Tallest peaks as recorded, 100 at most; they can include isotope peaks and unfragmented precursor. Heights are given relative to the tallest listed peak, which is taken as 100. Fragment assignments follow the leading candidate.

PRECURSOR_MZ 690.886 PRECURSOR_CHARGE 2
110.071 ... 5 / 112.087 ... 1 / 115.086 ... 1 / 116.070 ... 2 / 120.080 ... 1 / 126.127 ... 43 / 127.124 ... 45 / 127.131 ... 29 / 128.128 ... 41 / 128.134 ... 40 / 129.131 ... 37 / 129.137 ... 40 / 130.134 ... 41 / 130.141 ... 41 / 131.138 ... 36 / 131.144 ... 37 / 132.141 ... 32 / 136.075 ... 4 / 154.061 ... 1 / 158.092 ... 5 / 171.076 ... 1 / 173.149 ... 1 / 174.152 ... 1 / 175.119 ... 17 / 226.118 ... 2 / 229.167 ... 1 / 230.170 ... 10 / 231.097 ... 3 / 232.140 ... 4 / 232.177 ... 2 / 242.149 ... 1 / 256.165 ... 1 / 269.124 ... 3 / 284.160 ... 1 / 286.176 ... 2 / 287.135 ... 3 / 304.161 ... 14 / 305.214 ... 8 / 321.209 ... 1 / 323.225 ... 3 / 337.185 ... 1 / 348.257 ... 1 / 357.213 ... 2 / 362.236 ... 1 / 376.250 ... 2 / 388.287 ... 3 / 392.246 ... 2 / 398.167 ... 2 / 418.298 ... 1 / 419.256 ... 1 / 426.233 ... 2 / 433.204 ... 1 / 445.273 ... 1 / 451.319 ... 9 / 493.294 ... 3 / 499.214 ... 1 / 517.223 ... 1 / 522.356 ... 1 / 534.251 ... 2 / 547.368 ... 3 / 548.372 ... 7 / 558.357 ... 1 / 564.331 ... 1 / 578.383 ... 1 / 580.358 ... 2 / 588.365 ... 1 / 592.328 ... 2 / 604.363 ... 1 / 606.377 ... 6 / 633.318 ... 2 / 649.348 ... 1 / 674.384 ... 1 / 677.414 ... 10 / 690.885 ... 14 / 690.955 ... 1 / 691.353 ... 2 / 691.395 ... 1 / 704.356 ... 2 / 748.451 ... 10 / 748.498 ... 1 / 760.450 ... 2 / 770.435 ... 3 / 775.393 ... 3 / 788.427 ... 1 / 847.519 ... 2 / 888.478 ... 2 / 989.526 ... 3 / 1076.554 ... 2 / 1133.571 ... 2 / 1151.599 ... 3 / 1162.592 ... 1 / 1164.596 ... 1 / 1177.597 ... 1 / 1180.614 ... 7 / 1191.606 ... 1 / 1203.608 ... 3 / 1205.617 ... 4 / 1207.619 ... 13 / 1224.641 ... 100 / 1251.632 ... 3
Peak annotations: 175.119 is y1 +R; 304.161 is y2 +E; 433.204 is y3 +E; 534.251 is y4 +T; 633.318 is y5 +V; 704.356 is y6 +A; 775.393 is y7 +A; 888.478 is y8 +L; 989.526 is y9 +T; 392.246 is b1 +(+304.21)-S; 493.294 is b2 +T; 606.377 is b3 +L; 677.414 is b4 +A; 748.451 is b5 +A; 847.519 is b6 +V; 158.092 is y1-NH3; 287.135 is y2-NH3; 517.223 is y4-NH3; 588.365 is b3-H2O; 578.383 is a3; 690.885 is precursor++; 242.149 is int(AAV); 256.165 is int(LAA); 286.176 is int(TLA); 357.213 is int(TLAA); 112.087 is imm(R-NH3); 305.214 is cleaved tag; 126.127 is tag reporter; 127.124 is tag reporter; 127.131 is tag reporter; 128.128 is tag reporter; 128.134 is tag reporter; 129.131 is tag reporter; 129.137 is tag reporter; 130.134 is tag reporter; 130.141 is tag reporter; 131.138 is tag reporter; 131.144 is tag reporter; 132.141 is tag reporter
Best hit: (+304.21)-STLAAVTEER
ID confidence: firm
Formula: C52[13C]7H102N14[15N]2O21 | Share of listed intensity explained: 71% | Cleavages seen: 9 of 9 | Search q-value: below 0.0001 | Organism: Mus musculus | Measured neutral mass: 1379.757 Da | Order not fixed by the main ion series: none

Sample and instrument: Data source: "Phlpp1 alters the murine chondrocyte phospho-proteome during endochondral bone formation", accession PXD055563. Taxon: Mus musculus. Sample details: material: chondrocytes; extract: total protein (unenriched); fraction: 09. Digest: trypsin. For these measurements the instrument was Orbitrap Fusion Lumos.